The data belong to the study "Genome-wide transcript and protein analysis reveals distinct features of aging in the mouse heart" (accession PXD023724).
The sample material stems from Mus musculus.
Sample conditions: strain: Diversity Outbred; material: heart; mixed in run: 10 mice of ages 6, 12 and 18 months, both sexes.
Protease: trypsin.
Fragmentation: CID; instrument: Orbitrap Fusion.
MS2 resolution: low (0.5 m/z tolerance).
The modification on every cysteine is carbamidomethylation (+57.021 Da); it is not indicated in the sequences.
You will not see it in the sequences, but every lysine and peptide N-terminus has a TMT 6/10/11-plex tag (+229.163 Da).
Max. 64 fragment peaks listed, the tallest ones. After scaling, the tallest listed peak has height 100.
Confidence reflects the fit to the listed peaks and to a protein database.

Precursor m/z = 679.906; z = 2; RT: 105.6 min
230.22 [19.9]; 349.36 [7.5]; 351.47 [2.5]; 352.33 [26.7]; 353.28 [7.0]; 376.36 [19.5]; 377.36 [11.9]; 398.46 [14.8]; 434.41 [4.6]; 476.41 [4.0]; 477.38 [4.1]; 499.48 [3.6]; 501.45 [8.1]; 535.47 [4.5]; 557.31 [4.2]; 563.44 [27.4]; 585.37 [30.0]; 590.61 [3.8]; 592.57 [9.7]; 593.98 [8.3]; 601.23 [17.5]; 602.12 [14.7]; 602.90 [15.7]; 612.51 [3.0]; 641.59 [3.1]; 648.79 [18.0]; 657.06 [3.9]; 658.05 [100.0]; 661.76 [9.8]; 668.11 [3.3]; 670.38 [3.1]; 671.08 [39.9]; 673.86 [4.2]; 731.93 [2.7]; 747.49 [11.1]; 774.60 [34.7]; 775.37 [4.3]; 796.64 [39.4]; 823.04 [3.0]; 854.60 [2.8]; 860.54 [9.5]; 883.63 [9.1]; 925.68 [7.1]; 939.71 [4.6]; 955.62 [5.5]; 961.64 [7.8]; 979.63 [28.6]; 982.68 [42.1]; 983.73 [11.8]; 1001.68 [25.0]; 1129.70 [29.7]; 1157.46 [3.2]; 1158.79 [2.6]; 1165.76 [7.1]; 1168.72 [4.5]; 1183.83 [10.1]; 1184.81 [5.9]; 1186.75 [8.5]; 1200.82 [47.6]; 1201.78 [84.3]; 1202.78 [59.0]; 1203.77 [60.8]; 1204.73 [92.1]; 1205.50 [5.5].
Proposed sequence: no reliable match